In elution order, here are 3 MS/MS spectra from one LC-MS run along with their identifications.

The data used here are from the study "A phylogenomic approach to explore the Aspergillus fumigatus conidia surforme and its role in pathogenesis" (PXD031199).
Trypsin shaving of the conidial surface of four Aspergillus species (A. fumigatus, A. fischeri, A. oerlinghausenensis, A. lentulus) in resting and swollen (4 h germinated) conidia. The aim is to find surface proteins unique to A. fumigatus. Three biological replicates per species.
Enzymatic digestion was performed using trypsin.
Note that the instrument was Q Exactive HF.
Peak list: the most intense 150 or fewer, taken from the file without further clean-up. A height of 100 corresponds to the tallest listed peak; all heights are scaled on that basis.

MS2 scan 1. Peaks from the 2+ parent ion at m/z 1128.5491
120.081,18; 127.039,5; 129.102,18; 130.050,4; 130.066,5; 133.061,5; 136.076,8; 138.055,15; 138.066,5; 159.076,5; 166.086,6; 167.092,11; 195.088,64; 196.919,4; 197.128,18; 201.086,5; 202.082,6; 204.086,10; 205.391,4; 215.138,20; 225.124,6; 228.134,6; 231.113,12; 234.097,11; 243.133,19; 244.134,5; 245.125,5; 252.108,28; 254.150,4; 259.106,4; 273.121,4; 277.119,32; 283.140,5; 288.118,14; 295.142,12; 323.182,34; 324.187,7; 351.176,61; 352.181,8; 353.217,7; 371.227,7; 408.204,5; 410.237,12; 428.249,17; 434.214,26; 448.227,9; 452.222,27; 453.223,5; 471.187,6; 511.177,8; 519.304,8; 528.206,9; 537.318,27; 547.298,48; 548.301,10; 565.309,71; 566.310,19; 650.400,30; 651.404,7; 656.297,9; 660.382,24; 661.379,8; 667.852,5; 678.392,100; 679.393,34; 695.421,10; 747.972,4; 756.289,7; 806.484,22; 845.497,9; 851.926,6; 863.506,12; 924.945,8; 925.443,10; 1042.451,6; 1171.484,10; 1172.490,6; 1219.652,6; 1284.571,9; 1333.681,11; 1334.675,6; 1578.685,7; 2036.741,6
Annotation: 678.392 is b7+, 565.309 is b6+, 195.088 is b2+, 351.176 is b4+, 547.298 is b6-H2O+, 323.182 is a4+, 679.393 is b7+ 13C, 277.119 is y2-H2O+, 650.400 is a7+, 252.108 is b3+, 452.222 is b5+, 434.214 is b5-H2O+, 660.382 is b7-H2O+, 806.484 is b8+, 215.138 is int(TL), 243.133 is int(EI), 566.310 is b6+ 13C, 120.081 is F immonium, 197.128 is int(TL-H2O), 288.118 is int(SAE), 863.506 is b9+, 167.092 is a2+, 1333.681 is b14+, 234.097 is b3-H2O+, 548.301 is b6-H2O+ 13C, 925.443 is b20++ 13C, 528.206 is int(PSGNDG), 845.497 is b9-H2O+, 661.379 is b7-H2O+ 13C, 924.945 is b20++, 352.181 is b4+ 13C, 371.227 is int(GVTL), 651.404 is a7+ 13C, 324.187 is a4+ 13C, 1578.685 is y16+, 202.082 is int(NS), 1334.675 is b14+ 13C, 225.124 is int(EI-H2O), 166.086 is y1+, 453.223 is b5+ 13C, 201.086 is int(AE), 244.134 is int(EI) 13C, 159.076 is int(SA), 273.121 is int(NSA)
Possible sequences:
#1 HGGVTLIKGPSGNDGGNSAEIEF, probability 99%

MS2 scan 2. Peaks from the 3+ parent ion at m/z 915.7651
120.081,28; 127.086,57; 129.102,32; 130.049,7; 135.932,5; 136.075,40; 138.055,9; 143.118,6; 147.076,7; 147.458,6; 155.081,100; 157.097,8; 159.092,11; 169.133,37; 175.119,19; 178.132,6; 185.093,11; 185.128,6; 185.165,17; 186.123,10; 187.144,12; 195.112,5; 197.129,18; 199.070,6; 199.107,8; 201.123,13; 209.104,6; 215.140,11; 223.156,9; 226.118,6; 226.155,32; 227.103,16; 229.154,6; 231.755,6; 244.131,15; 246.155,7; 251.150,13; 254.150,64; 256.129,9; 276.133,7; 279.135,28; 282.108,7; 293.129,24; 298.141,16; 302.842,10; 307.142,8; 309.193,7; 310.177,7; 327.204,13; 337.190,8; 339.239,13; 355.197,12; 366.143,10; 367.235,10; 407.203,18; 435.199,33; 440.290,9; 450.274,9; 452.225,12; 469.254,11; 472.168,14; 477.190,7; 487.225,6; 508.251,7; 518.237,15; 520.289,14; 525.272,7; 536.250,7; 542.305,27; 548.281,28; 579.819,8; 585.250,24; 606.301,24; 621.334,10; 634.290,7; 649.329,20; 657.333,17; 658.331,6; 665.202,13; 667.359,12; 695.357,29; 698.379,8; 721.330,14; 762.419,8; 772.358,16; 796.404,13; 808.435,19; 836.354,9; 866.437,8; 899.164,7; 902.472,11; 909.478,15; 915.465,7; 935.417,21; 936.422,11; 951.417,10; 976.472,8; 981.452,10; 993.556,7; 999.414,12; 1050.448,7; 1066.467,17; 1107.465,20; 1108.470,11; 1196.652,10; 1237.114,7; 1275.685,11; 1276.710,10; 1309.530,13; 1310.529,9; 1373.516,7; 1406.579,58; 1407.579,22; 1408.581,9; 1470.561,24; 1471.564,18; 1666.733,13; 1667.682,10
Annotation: 155.081 is b2+, 254.150 is b3+, 1406.579 is y13-CH4SO+, 127.086 is a2+, 136.075 is Y immonium, 435.199 is int(PEAH), 226.155 is a3+, 548.281 is int(PEAHI), 120.081 is F immonium, 542.305 is y5-CH4SO+, 606.301 is y5+, 1470.561 is y13+, 1407.579 is y13-CH4SO+ 13C, 935.417 is y8-CH4SO+, 1107.465 is y10-CH4SO+, 175.119 is y1+, 1471.564 is y13+ 13C, 657.333 is y6-CH4SO+, 298.141 is int(PEA), 772.358 is y7-CH4SO+, 472.168 is int(PSDGD), 721.330 is y6+, 339.239 is a4+, 1309.530 is y12-CH4SO+, 1666.733 is y15-CH4SO+, 999.414 is y8+, 1108.470 is y10-CH4SO+ 13C, 936.422 is y8-CH4SO+ 13C, 902.472 is b9+, 469.254 is int(AHIF), 1275.685 is b12+, 367.235 is b4+, 836.354 is y7+, 1408.581 is y13-CH4SO+ 13C2, 450.274 is b5-H2O+, 1310.529 is y12-CH4SO+ 13C, 1050.448 is y9-CH4SO+, 246.155 is y2+, 1373.516 is y12+, 658.331 is y6-CH4SO+ 13C
Possible sequences:
#1 GPVLTPEAHIFLPSDGDYDDNVM[+15.9949]AR, probability 99%

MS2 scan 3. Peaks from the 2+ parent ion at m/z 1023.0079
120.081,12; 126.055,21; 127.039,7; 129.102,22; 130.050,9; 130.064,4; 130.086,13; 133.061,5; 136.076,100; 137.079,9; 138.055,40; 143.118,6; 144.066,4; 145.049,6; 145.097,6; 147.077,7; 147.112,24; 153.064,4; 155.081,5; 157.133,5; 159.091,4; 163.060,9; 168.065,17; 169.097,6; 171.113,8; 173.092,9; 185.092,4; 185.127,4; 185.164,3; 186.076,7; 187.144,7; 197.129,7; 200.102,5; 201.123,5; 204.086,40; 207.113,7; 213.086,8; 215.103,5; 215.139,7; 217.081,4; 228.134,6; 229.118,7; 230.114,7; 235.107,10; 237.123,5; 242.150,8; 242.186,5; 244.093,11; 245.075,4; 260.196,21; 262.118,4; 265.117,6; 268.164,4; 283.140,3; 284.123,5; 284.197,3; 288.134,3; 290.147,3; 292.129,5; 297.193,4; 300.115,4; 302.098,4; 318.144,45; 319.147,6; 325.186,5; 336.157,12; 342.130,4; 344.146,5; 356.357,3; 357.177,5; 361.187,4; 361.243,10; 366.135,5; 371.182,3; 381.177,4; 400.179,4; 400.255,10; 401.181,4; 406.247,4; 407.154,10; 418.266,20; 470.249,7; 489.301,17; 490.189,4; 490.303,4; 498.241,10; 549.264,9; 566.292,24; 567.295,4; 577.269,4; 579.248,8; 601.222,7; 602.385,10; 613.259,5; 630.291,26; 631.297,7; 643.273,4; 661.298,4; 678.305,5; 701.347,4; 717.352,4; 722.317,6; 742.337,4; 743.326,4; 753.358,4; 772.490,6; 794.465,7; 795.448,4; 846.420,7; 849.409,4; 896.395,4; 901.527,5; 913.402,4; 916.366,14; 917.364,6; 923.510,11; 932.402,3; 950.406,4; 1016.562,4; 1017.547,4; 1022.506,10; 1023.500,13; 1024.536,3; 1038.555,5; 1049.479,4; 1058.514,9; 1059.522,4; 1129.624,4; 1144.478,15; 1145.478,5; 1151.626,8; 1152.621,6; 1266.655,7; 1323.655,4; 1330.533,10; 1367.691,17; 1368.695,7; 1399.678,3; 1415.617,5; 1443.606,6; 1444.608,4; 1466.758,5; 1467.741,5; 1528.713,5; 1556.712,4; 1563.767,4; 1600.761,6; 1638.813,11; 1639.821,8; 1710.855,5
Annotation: 136.076 is Y immonium, 318.144 is b3-H2O+, 147.112 is y1+, 129.102 is y1-H2O+, 260.196 is y2+, 418.266 is y4+, 489.301 is y5+, 1367.691 is y13+, 1144.478 is b11+, 130.086 is y1-NH3+, 336.157 is b3+, 1638.813 is y16+, 244.093 is int(AGD), 400.255 is y4-H2O+, 407.154 is int(YAGD), 1330.533 is b13+, 602.385 is y6+, 361.243 is y3+, 235.107 is int(YA), 173.092 is b2+, 137.079 is Y immonium 13C, 1151.626 is y11+, 171.113 is int(GI), 1639.821 is y16+ 13C, 242.150 is int(LAG), 579.248 is b6+, 187.144 is int(TL-CO), 207.113 is int(YA-CO), 230.114 is int(AGT), 197.129 is int(TL-H2O), 229.118 is int(DI), 215.139 is int(TL), 1266.655 is y12+, 1368.695 is y13+ 13C, 846.420 is y17-H2O++, 1152.621 is y11+ 13C, 1443.606 is b14+, 772.490 is y8+, 145.097 is a2+, 319.147 is b3-H2O+ 13C, 143.118 is int(GI-CO), 265.117 is int(TY), 292.129 is int(YAG), 1415.617 is a14+, 157.133 is int(LA-CO), 1528.713 is a15+, 237.123 is int(TY-CO), 242.186 is y2-H2O+, 901.527 is y9+, 678.305 is b7+, 201.123 is int(VT), 1466.758 is y14+, 1038.555 is y10+, 215.103 is int(DV), 155.081 is b2-H2O+, 1145.478 is b11+ 13C, 185.127 is int(LA), 1556.712 is b15+, 490.303 is y5+ 13C, 1444.608 is b14+ 13C, 1563.767 is y15-H2O+, 217.081 is int(TD), 284.197 is int(GIL)
Possible sequences:
#1 ATYAGDVTDIDEGILAGTLK with a sodium ion in place of a proton (+21.982 Da); the site is not settled, probability 90%